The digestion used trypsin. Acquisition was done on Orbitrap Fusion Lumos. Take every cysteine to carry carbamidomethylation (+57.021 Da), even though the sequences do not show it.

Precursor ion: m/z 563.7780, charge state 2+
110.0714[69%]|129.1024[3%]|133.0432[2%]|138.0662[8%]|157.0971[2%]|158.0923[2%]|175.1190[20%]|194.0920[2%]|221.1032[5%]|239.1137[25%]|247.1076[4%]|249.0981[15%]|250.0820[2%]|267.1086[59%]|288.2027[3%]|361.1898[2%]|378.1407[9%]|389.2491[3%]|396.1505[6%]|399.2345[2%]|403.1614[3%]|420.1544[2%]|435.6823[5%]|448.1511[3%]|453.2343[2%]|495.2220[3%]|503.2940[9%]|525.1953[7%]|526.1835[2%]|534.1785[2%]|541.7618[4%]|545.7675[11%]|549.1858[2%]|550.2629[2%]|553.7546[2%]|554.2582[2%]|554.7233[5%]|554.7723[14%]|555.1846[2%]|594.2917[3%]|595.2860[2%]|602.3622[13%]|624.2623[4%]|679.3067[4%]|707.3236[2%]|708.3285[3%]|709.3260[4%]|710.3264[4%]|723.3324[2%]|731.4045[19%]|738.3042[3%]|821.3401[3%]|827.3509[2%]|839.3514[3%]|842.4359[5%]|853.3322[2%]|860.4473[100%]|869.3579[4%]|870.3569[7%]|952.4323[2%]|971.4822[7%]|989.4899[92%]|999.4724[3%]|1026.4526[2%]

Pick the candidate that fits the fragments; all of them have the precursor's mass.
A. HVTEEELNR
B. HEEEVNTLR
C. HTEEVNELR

Choose B, HEEEVNTLR. b and y ion matches: 3 for A, 15 for B and 6 for C.

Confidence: 0.99
Peak annotations: [(110.0714, "imm H"), (158.0923, "y1-NH3"), (175.1190, "y1"), (239.1137, "a2"), (249.0981, "b2-H2O"), (267.1086, "b2"), (288.2027, "y2"), (378.1407, "b3-H2O"), (389.2491, "y3"), (396.1505, "b3"), (503.2940, "y4"), (525.1953, "b4"), (554.7723, "precursor-H2O++"), (602.3622, "y5"), (624.2623, "b5"), (731.4045, "y6"), (738.3042, "b6"), (821.3401, "b7-H2O"), (839.3514, "b7"), (842.4359, "y7-H2O"), (860.4473, "y7"), (952.4323, "b8"), (971.4822, "y8-H2O"), (989.4899, "y8")]